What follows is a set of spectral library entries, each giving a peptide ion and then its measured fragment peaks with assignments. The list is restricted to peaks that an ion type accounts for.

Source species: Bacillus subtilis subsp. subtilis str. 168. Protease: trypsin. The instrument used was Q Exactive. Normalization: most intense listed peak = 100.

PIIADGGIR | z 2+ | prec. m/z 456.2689
175.118:10 "y1"
183.149:100 "a2"
211.144:42 "b2"
228.134:34 "int GGI"
402.242:14 "y4"
588.310:26 "y6"
701.397:50 "y7"
814.481:12 "y8"
Certainty: 0.99

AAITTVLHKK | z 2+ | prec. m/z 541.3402
110.072:12 "H immonium"
115.087:23 "a2"
129.103:18 "y1-18"
130.087:9 "y1-17"
143.082:28 "b2"
147.113:14 "y1"
157.134:9 "int AI-28"
185.093:10 "int TT-18"
185.129:5 "int AI"
187.145:16 "int IT-28"
197.129:11 "int IT-18"
201.124:22 "int TV"
203.103:4 "int TT"
215.140:20 "int IT"
256.166:12 "b3"
266.162:20 "int HK"
268.166:10 "int AIT-18"
275.208:12 "y2"
286.177:5 "int AIT"
339.203:4 "b4-18"
357.214:9 "b4"
412.267:23 "y3"
440.249:4 "b5-18"
451.269:4 "int TVLH"
525.353:17 "y4"
624.421:13 "y5"
725.469:40 "y6"
808.506:7 "y7-18"
826.517:100 "y7"
921.589:5 "y8-18"
939.605:40 "y8"
1010.642:10 "y9"
Certainty: 0.99